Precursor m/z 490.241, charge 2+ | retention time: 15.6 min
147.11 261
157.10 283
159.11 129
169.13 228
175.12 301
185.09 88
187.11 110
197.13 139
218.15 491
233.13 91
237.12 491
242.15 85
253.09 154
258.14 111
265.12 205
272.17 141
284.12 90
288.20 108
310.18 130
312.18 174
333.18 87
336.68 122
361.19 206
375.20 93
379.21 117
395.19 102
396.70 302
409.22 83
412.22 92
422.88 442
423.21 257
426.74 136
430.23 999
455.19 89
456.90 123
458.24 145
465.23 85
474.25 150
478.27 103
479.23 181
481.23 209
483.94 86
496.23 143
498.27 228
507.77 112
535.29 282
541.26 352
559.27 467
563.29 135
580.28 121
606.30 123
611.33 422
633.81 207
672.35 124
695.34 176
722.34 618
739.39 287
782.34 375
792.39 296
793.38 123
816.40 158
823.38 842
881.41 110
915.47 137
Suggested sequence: GVTYEPDAK [very strong]
Share of listed intensity explained: 35%
Bond coverage: 7 of 8
Measured neutral mass: 978.467 Da
Labelled peaks:
mz,ion
147.11,y1
157.10,b2
218.15,y2
258.14,b3
284.12,internal-PDA
333.18,y3
412.22,y4-H2O
430.23,y4
481.23,prec-H2O++
541.26,y5-H2O
559.27,y5
722.34,y6
823.38,y7

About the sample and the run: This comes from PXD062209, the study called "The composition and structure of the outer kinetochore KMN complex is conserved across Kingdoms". Source organism: Arabidopsis thaliana. Sample details: material: cell suspension culture; extract: GSrhino affinity purification, on-bead digest. For digestion, trypsin was used. For these measurements the instrument was Q Exactive.